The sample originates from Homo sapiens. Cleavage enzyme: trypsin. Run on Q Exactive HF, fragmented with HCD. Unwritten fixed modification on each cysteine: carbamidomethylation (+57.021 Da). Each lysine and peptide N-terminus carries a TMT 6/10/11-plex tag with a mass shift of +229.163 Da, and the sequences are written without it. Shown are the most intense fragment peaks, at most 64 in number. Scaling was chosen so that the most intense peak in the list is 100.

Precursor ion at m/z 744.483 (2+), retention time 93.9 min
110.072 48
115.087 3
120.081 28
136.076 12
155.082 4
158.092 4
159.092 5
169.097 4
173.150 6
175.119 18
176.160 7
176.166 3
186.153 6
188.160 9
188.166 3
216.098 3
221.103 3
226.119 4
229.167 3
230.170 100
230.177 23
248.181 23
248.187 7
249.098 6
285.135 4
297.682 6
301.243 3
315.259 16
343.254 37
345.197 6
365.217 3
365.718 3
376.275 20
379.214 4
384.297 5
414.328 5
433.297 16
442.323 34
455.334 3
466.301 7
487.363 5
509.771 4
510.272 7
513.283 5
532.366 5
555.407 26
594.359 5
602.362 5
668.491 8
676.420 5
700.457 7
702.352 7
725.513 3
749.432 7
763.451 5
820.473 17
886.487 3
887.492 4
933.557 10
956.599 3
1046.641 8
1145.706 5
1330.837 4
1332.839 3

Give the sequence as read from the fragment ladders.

Given a precursor m/z of 744.483 and a charge of 2+, the neutral mass equals 1486.951 Da.

y ions in order from the C-terminus, measured from water plus a proton (19.018):
y1 376.275: +357.257 = K(+229.16)
y2 433.297: +57.022 = G
y3 532.366: +99.069 = V
y5 676.420: +144.054 = a gap, perhaps G + S
y6 763.451: +87.031 = S
y7 820.473: +57.022 = G
y8 933.557: +113.084 = L/I
y9 1046.641: +113.084 = L/I
y10 1145.706: +99.065 = V
Subtract the last y ion from the whole peptide (MH+): 342.25 = L/I with the terminal +229.16

The b ladder begins at 1.007 (a proton) and is read from the N-terminus:
b1 343.254: +342.247 = L/I with the terminal +229.16
b2 442.323: +99.069 = V
b3 555.407: +113.084 = L/I
b4 668.491: +113.084 = L/I
b5 725.513: +57.022 = G
b(n) 956.599: +231.086 = a gap, perhaps A + C(+57.02)
Whole peptide (MH+, less water) minus the last b ion: 513.35 = a gap, perhaps K(+229.16) + R

Combined: LVLLGS(144.054 Da)VGK. These steps give only the mass of each gap. Mass does not tell L from I, so L stands for either.

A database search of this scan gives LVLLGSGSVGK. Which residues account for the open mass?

144.054: GS, 144.053 by calculation
Peptide mass: 1486.949 Da (calculated).

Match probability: 99%
Marked peaks:
| m/z | ion |
|---|---|
| 230.170 | cleaved tag |
| 315.259 | a1 |
| 343.254 | b1 |
| 376.275 | y1 |
| 414.328 | a2 |
| 433.297 | y2 |
| 442.323 | b2 |
| 532.366 | y3 |
| 555.407 | b3 |
| 668.491 | b4 |
| 676.420 | y5 |
| 725.513 | b5 |
| 763.451 | y6 |
| 820.473 | y7 |
| 933.557 | y8 |
| 956.599 | b8 |
| 1046.641 | y9 |
| 1145.706 | y10 |